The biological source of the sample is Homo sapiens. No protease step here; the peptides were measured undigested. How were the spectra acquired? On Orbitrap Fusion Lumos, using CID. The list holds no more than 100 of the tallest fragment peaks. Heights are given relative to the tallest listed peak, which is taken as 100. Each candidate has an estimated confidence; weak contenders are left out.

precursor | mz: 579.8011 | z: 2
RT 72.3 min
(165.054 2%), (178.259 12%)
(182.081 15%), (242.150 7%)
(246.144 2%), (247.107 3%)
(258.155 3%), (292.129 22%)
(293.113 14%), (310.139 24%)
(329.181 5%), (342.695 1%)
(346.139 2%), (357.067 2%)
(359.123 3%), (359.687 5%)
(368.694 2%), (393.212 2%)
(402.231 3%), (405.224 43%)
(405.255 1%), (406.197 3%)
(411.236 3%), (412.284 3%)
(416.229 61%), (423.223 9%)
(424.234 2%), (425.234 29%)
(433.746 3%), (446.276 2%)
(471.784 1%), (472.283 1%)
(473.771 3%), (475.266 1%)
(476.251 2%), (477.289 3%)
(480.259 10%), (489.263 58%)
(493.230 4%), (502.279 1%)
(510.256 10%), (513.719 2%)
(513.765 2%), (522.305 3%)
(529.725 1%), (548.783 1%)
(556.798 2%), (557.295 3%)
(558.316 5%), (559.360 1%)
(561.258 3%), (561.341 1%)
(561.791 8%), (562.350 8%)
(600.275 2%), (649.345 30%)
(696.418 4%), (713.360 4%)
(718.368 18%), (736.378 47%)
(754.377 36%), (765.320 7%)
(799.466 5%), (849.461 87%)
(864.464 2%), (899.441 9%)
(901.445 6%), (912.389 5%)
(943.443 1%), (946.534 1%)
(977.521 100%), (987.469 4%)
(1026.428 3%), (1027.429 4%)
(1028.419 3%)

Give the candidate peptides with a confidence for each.
- RTFPFSLQY: 0.99

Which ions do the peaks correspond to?
977.521 is b8 | 849.461 is b7 | 416.229 is b7-H2O^2+ | 489.263 is b8^2+ | 736.378 is b6 | 405.224 is b3 | 754.377 is y6 | 649.345 is b5 | 425.234 is b7^2+ | 310.139 is y2 | 292.129 is y2-H2O | 718.368 is b6-H2O | 182.081 is y1 | 293.113 is y2-NH3 | 510.256 is y4 | 480.259 is b8-H2O^2+ | 423.223 is y3 | 242.150 is internal LQ | 901.445 is y7 | 329.181 is internal SLQ | 359.687 is b6-H2O^2+ | 493.230 is y4-NH3 | 258.155 is b2 | 406.197 is y3-NH3 | 476.251 is internal FSLQ | 368.694 is b6^2+ | 502.279 is b4